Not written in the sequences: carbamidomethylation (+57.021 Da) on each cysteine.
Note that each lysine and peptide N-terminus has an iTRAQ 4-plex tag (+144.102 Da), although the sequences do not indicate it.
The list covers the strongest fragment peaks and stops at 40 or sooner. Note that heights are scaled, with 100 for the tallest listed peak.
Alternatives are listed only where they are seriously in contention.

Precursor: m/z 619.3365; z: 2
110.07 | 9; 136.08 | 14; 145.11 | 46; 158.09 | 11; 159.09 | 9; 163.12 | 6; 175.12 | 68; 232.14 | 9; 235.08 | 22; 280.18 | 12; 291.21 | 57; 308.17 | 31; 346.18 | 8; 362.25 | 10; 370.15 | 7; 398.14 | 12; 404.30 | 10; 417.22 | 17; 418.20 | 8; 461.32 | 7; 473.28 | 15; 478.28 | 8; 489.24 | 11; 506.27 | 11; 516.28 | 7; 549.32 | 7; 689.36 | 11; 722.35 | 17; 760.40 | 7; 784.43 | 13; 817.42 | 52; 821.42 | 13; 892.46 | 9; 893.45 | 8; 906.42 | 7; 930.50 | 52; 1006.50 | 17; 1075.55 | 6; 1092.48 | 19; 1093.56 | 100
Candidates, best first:
1) YIGASEQAVR (prob. 0.99)
Mass error: +0.0 ppm
Matched intensity: 45%
From protein: Peroxisomal ATPase PEX1 (Pex1, Q5BL07)
Protein positions: 915-924
Species: Mus musculus
Order taken from the database: S5-E6, A8-V9
Peak labels: 136.08 [imm. Y]; 145.11 [intact tag]; 158.09 [y1-NH3]; 175.12 [y1]; 280.18 [a1]; 308.17 [b1]; 473.28 [y4]; 478.28 [b3]; 549.32 [b4]; 689.36 [y6]; 760.40 [y7]; 817.42 [y8]; 893.45 [b7]; 930.50 [y9]

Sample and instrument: The sample was obtained from Mus musculus. Conditions of this sample: material: sperm; itraq mix: Cmtm4 knockout and wild type. The digestion used trypsin. Acquisition instrument: Q Exactive.